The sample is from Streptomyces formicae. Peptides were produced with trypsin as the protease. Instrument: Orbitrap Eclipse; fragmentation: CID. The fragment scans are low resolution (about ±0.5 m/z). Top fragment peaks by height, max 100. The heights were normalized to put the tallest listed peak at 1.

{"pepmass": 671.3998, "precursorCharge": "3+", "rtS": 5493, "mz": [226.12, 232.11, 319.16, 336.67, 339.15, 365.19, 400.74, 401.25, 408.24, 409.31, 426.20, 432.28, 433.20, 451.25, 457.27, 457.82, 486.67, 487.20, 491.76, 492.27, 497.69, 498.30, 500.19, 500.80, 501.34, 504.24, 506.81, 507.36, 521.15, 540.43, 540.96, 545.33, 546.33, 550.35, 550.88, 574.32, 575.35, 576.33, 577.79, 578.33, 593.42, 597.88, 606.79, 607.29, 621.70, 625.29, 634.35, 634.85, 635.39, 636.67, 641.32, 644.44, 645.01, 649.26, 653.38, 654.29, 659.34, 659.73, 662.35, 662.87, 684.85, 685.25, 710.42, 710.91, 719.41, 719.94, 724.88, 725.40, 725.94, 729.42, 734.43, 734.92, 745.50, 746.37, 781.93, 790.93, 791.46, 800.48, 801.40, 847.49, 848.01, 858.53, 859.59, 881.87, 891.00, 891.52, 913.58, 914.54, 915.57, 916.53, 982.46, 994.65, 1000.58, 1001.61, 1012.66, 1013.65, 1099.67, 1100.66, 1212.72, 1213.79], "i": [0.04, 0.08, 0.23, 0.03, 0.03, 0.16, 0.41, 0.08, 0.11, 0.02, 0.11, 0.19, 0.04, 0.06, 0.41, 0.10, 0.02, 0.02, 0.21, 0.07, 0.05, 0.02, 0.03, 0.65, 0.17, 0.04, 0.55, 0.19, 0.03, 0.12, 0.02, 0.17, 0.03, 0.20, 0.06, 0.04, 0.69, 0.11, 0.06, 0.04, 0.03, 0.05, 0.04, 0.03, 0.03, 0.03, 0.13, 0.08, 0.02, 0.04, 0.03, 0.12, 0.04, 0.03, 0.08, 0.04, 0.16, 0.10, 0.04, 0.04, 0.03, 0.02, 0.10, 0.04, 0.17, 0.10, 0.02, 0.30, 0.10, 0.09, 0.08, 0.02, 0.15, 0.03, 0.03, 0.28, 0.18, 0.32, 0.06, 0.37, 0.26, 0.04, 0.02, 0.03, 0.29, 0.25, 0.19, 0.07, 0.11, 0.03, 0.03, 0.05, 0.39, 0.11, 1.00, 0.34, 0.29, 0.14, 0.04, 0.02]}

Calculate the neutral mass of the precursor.
M = (m/z − 1.00728) × 3 = 2011.178 Da.

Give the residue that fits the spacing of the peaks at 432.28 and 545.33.
The step is 113.05; leucine or isoleucine (L/I) has residue mass 113.08 and matches it.

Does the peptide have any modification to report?
Yes, it bears a TMTpro tag on the N-terminus.

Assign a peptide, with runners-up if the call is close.
[TMTpro]-AGAAPGALSPGLTVLLSGR
How sure: 0.99
Alternative assignments: none found

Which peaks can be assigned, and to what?
- y10, 1012.66
- b4, 575.35
- b9²⁺, 500.80
- y10²⁺, 506.81
- b7²⁺, 400.74
- b9, 1000.58
- b16²⁺, 847.49
- y10 isotope, 1013.65
- b7, 800.48
- b14-H2O²⁺, 725.40
- y11, 1099.67
- b17²⁺, 891.00
- y3, 319.16
- b9-H2O²⁺, 491.76
- y11²⁺, 550.35
- b8, 913.58
- y4, 432.28
- b15²⁺, 791.46
- y5, 545.33
- y15²⁺, 719.41
- y7, 745.50
- y11 isotope, 1100.66
- b12²⁺, 634.35
- b10-H2O²⁺, 540.43
- y6, 644.44
- b4 isotope, 576.33
- y9, 915.57
- b9 isotope, 1001.61
- y15-H2O²⁺, 710.42
- b6, 729.42
- b14²⁺, 734.43
- y2, 232.11
- b8 isotope, 914.54
- b7 isotope, 801.40
- y10-H2O, 994.65
- y8, 858.53
- y12, 1212.72
- b3, 504.24
- y7 isotope, 746.37
- y5 isotope, 546.33
- y9 isotope, 916.53
- y12 isotope, 1213.79
- y8 isotope, 859.59

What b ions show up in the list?
b3, b4, b6, b7, b8, b9, b12, b14, b15, b16 and b17.

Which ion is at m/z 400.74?
That peak, m/z 400.74, is b7²⁺: the first 7 residues (AGAAPGA), charge 2+.